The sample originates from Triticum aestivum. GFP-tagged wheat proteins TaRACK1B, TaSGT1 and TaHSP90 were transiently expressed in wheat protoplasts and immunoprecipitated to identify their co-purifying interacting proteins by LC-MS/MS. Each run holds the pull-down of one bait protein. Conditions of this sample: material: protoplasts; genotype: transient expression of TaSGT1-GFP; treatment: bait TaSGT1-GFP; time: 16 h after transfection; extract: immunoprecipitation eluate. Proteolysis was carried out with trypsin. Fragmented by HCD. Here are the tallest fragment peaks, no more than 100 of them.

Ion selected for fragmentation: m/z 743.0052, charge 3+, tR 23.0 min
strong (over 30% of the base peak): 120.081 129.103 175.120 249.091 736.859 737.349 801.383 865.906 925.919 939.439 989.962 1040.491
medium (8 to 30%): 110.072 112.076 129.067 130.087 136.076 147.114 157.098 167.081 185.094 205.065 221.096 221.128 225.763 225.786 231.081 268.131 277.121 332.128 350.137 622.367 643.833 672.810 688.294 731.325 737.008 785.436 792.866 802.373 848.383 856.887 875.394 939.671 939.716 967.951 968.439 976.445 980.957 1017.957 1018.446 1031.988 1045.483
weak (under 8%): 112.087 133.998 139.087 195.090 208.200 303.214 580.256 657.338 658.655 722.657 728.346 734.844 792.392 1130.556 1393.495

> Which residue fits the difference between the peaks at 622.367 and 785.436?
They sit 163.069 apart, and that matches tyrosine (Y) (residue mass 163.063).

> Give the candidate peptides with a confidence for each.
M[Oxidation]TTFEEGERESEYGYVRK
Match confidence: 0.99
Other contenders: nothing close

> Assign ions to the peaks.
112.09 = R-NH3 immonium; 120.08 = F immonium; 129.10 = y1-H2O; 130.09 = y1-NH3; 136.08 = Y immonium; 147.11 = y1; 185.09 = b2-CH4SO; 221.10 = a2; 231.08 = b2-H2O; 249.09 = b2; 277.12 = int FE; 303.21 = y2; 332.13 = b3-H2O; 350.14 = b3; 622.37 = y5; 643.83 = y10++; 728.35 = y12-NH3++; 736.86 = y12++; 737.01 = precursor-H2O+++; 785.44 = y6; 792.39 = y13-H2O++; 792.87 = y13-NH3++; 801.38 = y13++; 856.89 = y14-H2O++; 865.91 = y14++; 939.44 = y15++; 980.96 = y16-H2O++; 989.96 = y16++; 1031.99 = y17-NH3++; 1040.49 = y17++; 1130.56 = y9

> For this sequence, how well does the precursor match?
Calculated m/z 743.0039 implies an error of +1.7 ppm.